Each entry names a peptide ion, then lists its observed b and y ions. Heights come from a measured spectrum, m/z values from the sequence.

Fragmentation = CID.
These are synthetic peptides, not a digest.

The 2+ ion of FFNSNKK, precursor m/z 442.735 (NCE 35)
147.113   5 [y1], 238.645   1 [y4++], 275.208   2 [y2], 295.144   18 [b2], 295.666   6 [y5++], 369.201   23 [y6++],
389.251   4 [y3], 409.187   4 [b3], 476.283   14 [y4], 496.219   1 [b4], 590.326   100 [y5], 610.262   2 [b5],
737.394   16 [y6], 738.357   12 [b6]

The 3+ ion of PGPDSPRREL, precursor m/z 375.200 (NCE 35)
132.102   1 [y1], 155.081   6 [b2], 209.126   1 [y3++], 252.134   1 [b3], 261.145   1 [y2], 287.177   1 [y4++],
335.703   1 [y5++], 354.177   6 [b7++], 367.161   19 [b4], 379.219   11 [y6++], 417.246   1 [y3], 432.228   1 [b8++],
436.733   2 [y7++], 454.193   2 [b5], 485.259   87 [y8++], 496.749   6 [b9++], 513.770   100 [y9++], 551.246   1 [b6],
573.347   2 [y4], 757.432   1 [y6], 863.448   1 [b8]

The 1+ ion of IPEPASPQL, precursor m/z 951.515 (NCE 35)
340.187   8 [b3], 357.213   33 [y3], 437.239   1 [b4], 444.245   11 [y4], 508.277   8 [b5], 515.282   1 [y5],
595.309   46 [b6], 612.335   100 [y6], 692.361   2 [b7], 741.378   7 [y7], 820.420   25 [b8], 838.430   28 [y8]

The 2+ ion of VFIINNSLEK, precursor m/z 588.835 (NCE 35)
247.144   54 [b2], 276.155   7 [y2], 295.661   1 [y5++], 352.682   1 [y6++], 360.228   41 [b3], 389.239   7 [y3],
409.224   1 [y7++], 465.766   27 [y8++], 473.312   19 [b4], 476.271   11 [y4], 539.301   12 [y9++], 590.314   1 [y5],
701.398   4 [b6], 704.357   76 [y6], 788.430   2 [b7], 817.441   86 [y7], 901.514   5 [b8], 930.525   100 [y8],
1030.557   8 [b9], 1077.594   3 [y9]

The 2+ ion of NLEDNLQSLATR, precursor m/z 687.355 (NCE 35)
228.134   22 [b2], 276.167   27 [y2], 338.193   1 [y6++], 347.204   63 [y3], 357.177   18 [b3], 451.756   1 [y8++],
460.288   24 [y4], 472.204   12 [b4], 509.270   2 [y9++], 547.320   86 [y5], 573.791   28 [y10++], 586.247   9 [b5],
630.333   26 [y11++], 675.378   84 [y6], 699.331   26 [b6], 788.462   20 [y7], 827.389   26 [b7], 902.505   35 [y8],
914.421   8 [b8], 1017.532   85 [y9], 1027.505   22 [b9], 1098.543   18 [b10], 1146.575   100 [y10], 1199.590   8 [b11],
1259.659   1 [y11]

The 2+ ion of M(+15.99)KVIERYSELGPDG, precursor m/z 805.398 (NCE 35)
276.138   3 [b2], 288.119   11 [y3], 345.140   15 [y4], 375.206   5 [b3], 458.225   8 [y5], 488.290   4 [b4],
497.235   1 [y9++], 512.268   1 [b8++], 576.790   2 [b9++], 587.267   3 [y6], 617.333   4 [b5], 618.299   1 [y11++],
633.332   21 [b10++], 661.842   12 [b11++], 674.299   3 [y7], 710.369   6 [b12++], 731.880   2 [y13++], 767.882   72 [b13++],
773.434   100 [b6], 837.362   2 [y8], 936.497   5 [b7], 993.464   10 [y9], 1023.529   5 [b8], 1122.506   10 [y10],
1152.572   19 [b9], 1235.590   20 [y11], 1265.656   32 [b10], 1322.677   16 [b11], 1334.659   11 [y12], 1462.754   1 [y13]

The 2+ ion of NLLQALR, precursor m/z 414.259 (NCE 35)
175.119   4 [y1], 228.134   33 [b2], 244.153   1 [y4++], 288.203   3 [y2], 300.695   2 [y5++], 341.218   22 [b3],
357.237   4 [y6++], 359.240   10 [y3], 469.277   4 [b4], 487.299   42 [y4], 540.314   2 [b5], 600.383   100 [y5],
653.398   4 [b6], 713.467   1 [y6]

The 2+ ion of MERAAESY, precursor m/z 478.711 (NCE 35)
182.081   63 [y1], 261.090   5 [b2], 269.113   62 [y2], 280.136   1 [b5++], 344.658   5 [b6++], 388.174   47 [b7++],
398.156   9 [y3], 413.190   2 [y7++], 417.191   12 [b3], 488.229   6 [b4], 540.230   5 [y5], 559.266   33 [b5],
688.308   100 [b6], 696.331   17 [y6], 775.340   80 [b7], 825.374   8 [y7]